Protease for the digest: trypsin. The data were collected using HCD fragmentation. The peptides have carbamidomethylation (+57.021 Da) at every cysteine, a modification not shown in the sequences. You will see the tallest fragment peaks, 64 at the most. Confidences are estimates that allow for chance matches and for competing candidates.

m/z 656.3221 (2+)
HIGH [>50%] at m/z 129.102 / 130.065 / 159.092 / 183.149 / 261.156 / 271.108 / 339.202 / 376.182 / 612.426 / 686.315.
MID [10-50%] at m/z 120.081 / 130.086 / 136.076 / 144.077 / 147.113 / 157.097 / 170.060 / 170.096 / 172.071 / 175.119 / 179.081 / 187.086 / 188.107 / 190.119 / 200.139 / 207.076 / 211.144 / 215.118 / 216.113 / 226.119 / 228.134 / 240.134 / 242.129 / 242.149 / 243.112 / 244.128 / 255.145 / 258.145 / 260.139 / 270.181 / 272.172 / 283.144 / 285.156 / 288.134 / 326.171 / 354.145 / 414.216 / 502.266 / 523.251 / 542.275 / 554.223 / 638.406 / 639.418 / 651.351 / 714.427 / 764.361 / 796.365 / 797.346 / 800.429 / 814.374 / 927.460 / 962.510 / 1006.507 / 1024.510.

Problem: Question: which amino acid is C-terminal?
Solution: K (lysine).

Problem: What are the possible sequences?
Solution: WTPIQYFN(+0.98)NK [fairly high, 95%]

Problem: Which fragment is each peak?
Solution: 261.156 (y2), 129.102 (y1-H2O), 339.202 (internal PIQ), 376.182 (y3), 686.315 (y5), 159.092 (imm W), 136.076 (imm Y), 147.113 (y1), 523.251 (y4), 814.374 (y6), 260.139 (a2), 1024.510 (y8), 502.266 (internal PIQY), 130.086 (y1-NH3), 797.346 (y6-NH3), 288.134 (b2), 120.081 (imm F), 927.460 (y7), 764.361 (internal PIQYFN(+0.98)), 554.223 (internal QYFN(+0.98)), 244.128 (y2-NH3)

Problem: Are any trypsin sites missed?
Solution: The peptide contains none.

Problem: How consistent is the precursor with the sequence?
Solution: Error in ppm: +0.1 (calculated m/z 656.3220).